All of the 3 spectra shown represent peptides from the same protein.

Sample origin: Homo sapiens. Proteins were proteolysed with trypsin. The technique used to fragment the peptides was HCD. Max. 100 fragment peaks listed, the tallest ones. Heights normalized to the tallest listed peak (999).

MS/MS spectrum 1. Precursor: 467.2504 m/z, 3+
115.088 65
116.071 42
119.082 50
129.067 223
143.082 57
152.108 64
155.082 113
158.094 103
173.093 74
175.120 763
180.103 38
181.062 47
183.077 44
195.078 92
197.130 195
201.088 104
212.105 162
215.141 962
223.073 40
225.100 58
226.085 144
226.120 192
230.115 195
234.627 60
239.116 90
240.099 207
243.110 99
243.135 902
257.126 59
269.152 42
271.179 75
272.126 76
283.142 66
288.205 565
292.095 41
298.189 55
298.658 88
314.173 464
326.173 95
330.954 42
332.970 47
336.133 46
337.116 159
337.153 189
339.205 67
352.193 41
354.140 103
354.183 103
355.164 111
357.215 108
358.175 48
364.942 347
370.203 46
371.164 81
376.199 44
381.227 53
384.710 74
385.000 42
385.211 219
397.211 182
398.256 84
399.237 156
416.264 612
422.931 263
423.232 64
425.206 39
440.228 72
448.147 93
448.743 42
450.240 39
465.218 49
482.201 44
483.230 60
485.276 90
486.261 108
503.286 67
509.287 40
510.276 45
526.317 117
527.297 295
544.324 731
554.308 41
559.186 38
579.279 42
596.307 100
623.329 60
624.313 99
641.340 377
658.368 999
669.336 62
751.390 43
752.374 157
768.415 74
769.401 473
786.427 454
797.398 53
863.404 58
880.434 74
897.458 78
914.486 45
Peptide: LEAATQQNQQLR (prob. 0.99)
Labelled peaks: y1 at 175.120, y2 at 288.205, y3 at 416.264, y4 at 544.324, y5 at 658.368, y6 at 786.427, y7 at 914.486, b2 at 243.135, b3 at 314.173, b4 at 385.211, b5 at 486.261, y1-NH3 at 158.094, y2-NH3 at 271.179, y3-H2O at 398.256, y3-NH3 at 399.237, y4-H2O at 526.317, y4-NH3 at 527.297, y5-NH3 at 641.340, y6-NH3 at 769.401, y7-NH3 at 897.458, b6-H2O at 596.307, a2 at 215.141, a4 at 357.215, internal-AA-CO at 115.088, internal-AA at 143.082, internal-AT-H2O at 155.082, internal-AT at 173.093, internal-EA-H2O at 183.077, internal-EA at 201.088, internal-TQ-H2O at 212.105, internal-TQ at 230.115, internal-QN at 243.110, internal-QQ at 257.126, internal-EAA at 272.126, internal-TQQ at 358.175

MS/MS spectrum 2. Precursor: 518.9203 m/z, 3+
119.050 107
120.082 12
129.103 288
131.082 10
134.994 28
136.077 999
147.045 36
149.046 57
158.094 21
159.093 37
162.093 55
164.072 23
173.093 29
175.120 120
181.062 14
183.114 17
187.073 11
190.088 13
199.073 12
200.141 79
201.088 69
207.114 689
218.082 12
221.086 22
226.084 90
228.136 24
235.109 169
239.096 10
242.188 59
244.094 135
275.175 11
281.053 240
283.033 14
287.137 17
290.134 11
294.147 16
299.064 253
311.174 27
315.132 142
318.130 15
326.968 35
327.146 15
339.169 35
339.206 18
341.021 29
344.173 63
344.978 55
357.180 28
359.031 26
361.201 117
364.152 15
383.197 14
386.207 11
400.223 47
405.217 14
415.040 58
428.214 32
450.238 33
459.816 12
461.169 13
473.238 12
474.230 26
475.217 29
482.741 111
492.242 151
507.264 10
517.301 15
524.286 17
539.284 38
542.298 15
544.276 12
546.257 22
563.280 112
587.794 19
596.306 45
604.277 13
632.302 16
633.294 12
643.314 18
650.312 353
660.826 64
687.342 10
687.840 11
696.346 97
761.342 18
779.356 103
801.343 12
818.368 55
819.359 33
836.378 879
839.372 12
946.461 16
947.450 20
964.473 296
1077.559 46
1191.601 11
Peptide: YAENLKGESAMWR (prob. 0.99)
Labelled peaks: y1 at 175.120, y2 at 361.201, y3 at 492.242, y4 at 563.280, y5 at 650.312, y6 at 779.356, y7 at 836.378, y8 at 964.473, y8²⁺ at 482.741, y9 at 1077.559, y9²⁺ at 539.284, y10 at 1191.601, y10²⁺ at 596.306, y11²⁺ at 660.826, y12²⁺ at 696.346, b2 at 235.109, b3 at 364.152, y1-NH3 at 158.094, y2-NH3 at 344.173, y3-NH3 at 475.217, y4-NH3 at 546.257, y5-H2O at 632.302, y6-H2O at 761.342, y7-H2O at 818.368, y8-H2O at 946.461, y8-NH3 at 947.450, y8-NH3²⁺ at 474.230, y10-NH3²⁺ at 587.794, y12-H2O²⁺ at 687.342, b4-NH3 at 461.169, a2 at 207.114, internal-AE-CO at 173.093, internal-GE at 187.073, internal-NL-CO at 200.141, internal-AE at 201.088, internal-EN-H2O at 226.084, internal-NL at 228.136, internal-LK at 242.188, internal-EN at 244.094, internal-MW-CO at 290.134, internal-AEN at 315.132, internal-MW at 318.130, internal-ENL-H2O at 339.169, internal-ENL at 357.180, internal-AENL at 428.214, immonium Y at 136.077, immonium W at 159.093, y12-H2O²⁺ iso1 at 687.840

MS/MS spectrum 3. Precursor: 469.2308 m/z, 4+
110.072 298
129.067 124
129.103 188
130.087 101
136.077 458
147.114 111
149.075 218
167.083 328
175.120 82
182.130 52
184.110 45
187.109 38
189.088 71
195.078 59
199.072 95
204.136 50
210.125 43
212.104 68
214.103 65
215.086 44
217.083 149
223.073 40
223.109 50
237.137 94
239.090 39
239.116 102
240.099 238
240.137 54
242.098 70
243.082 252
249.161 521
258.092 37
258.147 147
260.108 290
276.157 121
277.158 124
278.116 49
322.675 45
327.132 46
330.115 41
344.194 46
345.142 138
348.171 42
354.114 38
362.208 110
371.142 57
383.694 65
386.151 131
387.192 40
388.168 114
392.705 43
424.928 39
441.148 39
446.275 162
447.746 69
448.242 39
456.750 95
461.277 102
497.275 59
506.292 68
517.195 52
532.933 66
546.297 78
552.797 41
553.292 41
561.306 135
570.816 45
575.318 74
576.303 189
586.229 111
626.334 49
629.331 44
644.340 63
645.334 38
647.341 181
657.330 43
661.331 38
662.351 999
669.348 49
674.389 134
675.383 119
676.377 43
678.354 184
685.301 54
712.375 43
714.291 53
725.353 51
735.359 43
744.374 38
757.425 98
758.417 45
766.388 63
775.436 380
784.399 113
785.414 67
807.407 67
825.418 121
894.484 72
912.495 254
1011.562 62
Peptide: MQQMSEQVHTLREEK (prob. 0.99)
Labelled peaks: y1 at 147.114, y2 at 276.157, y4 at 561.306, y5 at 674.389, y6 at 775.436, y7 at 912.495, y7²⁺ at 456.750, y8 at 1011.562, y8²⁺ at 506.292, y11²⁺ at 678.354, b2 at 260.108, b3 at 388.168, b12²⁺ at 735.359, y1-H2O at 129.103, y1-NH3 at 130.087, y2-H2O at 258.147, y3-H2O at 387.192, y6-H2O at 757.425, y6-NH3 at 758.417, y7-H2O at 894.484, y7-H2O²⁺ at 447.746, y7-NH3²⁺ at 448.242, y11-H2O²⁺ at 669.348, b2-H2O at 242.098, b2-NH3 at 243.082, b3-NH3 at 371.142, internal-SEQ-H2O at 327.132, internal-SEQ at 345.142, immonium H at 110.072

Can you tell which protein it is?
Golgin subfamily A member 2 (GOLGA2, Q08379).

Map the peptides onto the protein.
YAENLKGESAMWR (396-408), MQQMSEQVHTLREEK (411-425), LEAATQQNQQLR (675-686).

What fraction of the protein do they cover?
4%, that is 40 of 1002 residues.